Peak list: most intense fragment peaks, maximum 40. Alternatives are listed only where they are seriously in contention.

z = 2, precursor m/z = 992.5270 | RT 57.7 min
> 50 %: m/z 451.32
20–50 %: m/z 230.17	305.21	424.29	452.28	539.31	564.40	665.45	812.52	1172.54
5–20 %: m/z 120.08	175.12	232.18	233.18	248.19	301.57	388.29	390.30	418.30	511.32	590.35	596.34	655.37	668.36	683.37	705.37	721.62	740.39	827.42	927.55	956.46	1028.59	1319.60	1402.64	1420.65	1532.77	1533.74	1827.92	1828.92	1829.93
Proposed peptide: [TMTpro]-FSGSGSETDFTLK[TMTpro], probability 99%
Elemental formula: C76[13C]14H140N16[15N]4O29; Monoisotopic mass: 1983.0446 Da; Backbone bonds with an ion: 12 of 12; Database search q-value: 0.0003; Order taken from the database: none
Labelled peaks: 120.08 is imm. F | 305.21 is cleaved tag | 424.29 is a1 | 451.32 is y1 | 452.28 is b1 | 511.32 is a2 | 539.31 is b2 | 564.40 is y2 | 596.34 is b3 | 655.37 is a4 | 665.45 is y3 | 683.37 is b4 | 740.39 is b5 | 812.52 is y4 | 827.42 is b6 | 927.55 is y5 | 956.46 is b7 | 1028.59 is y6 | 1172.54 is b9 | 1319.60 is b10 | 1402.64 is b11-18 | 1420.65 is b11 | 1532.77 is y12 | 1533.74 is b12

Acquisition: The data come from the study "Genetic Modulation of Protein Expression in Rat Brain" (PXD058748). The sample material stems from Rattus norvegicus. Whole brain lysed in urea, Lys-C and trypsin digestion, 11-plex or 16-plex TMT labelling, offline basic reversed-phase fractionation, acidic LC-MS/MS on Orbitrap Fusion. Sample details: material: whole brain. For digestion, trypsin was used. Spectra were recorded on Orbitrap Fusion using HCD fragmentation.